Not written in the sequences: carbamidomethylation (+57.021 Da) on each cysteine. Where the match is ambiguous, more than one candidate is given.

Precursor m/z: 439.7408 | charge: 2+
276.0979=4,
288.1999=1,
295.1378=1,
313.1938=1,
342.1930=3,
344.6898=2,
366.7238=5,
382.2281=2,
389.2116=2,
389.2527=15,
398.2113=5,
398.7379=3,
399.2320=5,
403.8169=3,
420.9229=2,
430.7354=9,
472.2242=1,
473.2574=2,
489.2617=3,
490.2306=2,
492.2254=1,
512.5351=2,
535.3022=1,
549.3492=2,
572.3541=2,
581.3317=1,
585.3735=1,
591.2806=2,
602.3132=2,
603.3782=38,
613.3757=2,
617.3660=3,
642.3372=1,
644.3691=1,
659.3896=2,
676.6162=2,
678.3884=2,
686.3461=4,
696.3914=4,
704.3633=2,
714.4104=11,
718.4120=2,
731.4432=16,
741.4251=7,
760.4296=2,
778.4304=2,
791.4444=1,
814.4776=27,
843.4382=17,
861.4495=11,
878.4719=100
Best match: M(ox)AGK(hib)TLR (prob. 0.90)
Precursor error: -2.4 ppm | Explained intensity: 61% | Bonds covered: 5 of 6 | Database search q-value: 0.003 | Source protein: Titin (Ttn, A2ASS6) | Protein positions: 16906-16912 | Cleavage: one end was not made by the enzyme | Residues whose order the peaks leave open: A2-G3
Peak annotations:
* 276.0979 = b3
* 288.1999 = y2
* 389.2527 = y3
* 430.7354 = precursor-H2O++
* 472.2242 = b4-H2O
* 490.2306 = b4
* 585.3735 = y4-H2O
* 591.2806 = b5
* 603.3782 = y4
* 686.3461 = b6-H2O
* 704.3633 = b6
* 714.4104 = y6-NH3
* 731.4432 = y6
* 878.4719 = precursor

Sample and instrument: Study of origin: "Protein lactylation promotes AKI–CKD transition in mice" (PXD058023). This sample is of Mus musculus origin. Recorded for this sample: material: kidney. Peptides were generated by digestion with trypsin. The instrument in this experiment was timsTOF Pro. The software merged each recognised isotope cluster into one peak at charge 1.